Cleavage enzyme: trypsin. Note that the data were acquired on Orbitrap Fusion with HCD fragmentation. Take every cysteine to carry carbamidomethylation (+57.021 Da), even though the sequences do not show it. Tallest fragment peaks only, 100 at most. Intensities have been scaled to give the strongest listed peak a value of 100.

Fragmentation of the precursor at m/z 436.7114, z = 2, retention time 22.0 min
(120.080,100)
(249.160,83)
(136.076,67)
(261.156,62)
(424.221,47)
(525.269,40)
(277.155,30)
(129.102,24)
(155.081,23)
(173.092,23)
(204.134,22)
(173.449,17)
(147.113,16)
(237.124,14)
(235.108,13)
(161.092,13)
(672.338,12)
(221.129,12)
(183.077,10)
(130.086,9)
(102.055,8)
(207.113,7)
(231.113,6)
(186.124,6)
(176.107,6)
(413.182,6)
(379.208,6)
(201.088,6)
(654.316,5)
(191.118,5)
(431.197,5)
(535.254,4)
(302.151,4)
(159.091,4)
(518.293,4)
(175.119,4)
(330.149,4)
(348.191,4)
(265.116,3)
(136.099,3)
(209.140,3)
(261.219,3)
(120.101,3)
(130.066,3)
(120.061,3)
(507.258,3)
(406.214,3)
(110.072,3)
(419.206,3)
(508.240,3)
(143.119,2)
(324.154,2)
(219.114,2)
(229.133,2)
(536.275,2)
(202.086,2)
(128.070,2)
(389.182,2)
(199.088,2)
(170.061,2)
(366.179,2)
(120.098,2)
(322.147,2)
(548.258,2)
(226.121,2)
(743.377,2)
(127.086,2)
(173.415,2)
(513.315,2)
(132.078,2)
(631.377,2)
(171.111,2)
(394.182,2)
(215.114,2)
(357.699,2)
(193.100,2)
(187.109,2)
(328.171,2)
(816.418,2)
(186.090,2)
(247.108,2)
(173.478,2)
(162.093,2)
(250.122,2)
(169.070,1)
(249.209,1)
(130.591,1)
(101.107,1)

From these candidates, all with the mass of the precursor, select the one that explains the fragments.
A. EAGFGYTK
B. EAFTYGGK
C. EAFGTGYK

B.

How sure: almost certain
Assignments: 147.113 y1+ +K, 204.134 y2+ +G, 261.156 y3+ +G, 424.221 y4+ +Y, 525.269 y5+ +T, 672.338 y6+ +F, 743.377 y7+ +A, 201.088 b2+ +EA, 129.102 y1-H2O+, 130.086 y1-NH3+, 186.124 y2-H2O+, 187.109 y2-NH3+, 507.258 y5-H2O+, 508.240 y5-NH3+, 183.077 b2-H2O+, 330.149 b3-H2O+, 431.197 b4-H2O+, 102.055 a1+, 173.092 a2+, 191.118 AF-CO internal, 219.114 AF internal, 101.107 immonium K, 120.080 immonium F, 136.076 immonium Y